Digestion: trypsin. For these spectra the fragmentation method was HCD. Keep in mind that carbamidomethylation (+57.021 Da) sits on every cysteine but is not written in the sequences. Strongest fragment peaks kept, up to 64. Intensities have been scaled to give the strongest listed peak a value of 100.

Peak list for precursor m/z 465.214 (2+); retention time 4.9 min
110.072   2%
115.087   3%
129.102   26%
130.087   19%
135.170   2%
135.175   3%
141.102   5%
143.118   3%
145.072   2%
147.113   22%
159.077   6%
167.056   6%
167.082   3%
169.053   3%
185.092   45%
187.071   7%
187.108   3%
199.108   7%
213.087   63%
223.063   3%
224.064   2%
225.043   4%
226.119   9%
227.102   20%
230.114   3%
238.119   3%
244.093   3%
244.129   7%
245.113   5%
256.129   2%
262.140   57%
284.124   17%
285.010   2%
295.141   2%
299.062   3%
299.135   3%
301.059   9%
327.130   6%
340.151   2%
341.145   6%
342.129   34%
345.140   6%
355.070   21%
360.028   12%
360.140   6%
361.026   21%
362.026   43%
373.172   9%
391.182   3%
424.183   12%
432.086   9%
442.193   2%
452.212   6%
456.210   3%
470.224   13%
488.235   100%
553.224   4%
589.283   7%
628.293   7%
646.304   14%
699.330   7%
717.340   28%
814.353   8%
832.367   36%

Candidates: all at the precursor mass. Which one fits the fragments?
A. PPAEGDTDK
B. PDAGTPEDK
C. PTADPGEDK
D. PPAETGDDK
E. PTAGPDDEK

PDAGTPEDK, labeled B. How many b and y ions match? 4 for A, 12 for B, 5 for C, 3 for D and 4 for E.

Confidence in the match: secure
Assignments:
* 488.235 = y4
* 213.087 = b2
* 262.140 = y2
* 185.092 = a2
* 832.367 = y8
* 342.129 = internal PED
* 717.340 = y7
* 129.102 = y1-H2O
* 147.113 = y1
* 227.102 = internal PE
* 130.087 = y1-NH3
* 284.124 = b3
* 646.304 = y6
* 470.224 = y4-H2O
* 424.183 = b5-H2O
* 373.172 = y3-H2O
* 814.353 = y8-H2O
* 187.071 = internal DA
* 699.330 = y7-H2O
* 244.129 = y2-H2O
* 199.108 = internal TP
* 628.293 = y6-H2O
* 589.283 = y5
* 341.145 = b4
* 345.140 = internal DAGT
* 159.077 = internal GT
* 245.113 = y2-NH3
* 391.182 = y3
* 230.114 = internal AGT
* 244.093 = internal DAG
* 456.210 = precursor-H2O^2
* 442.193 = b5
* 256.129 = a3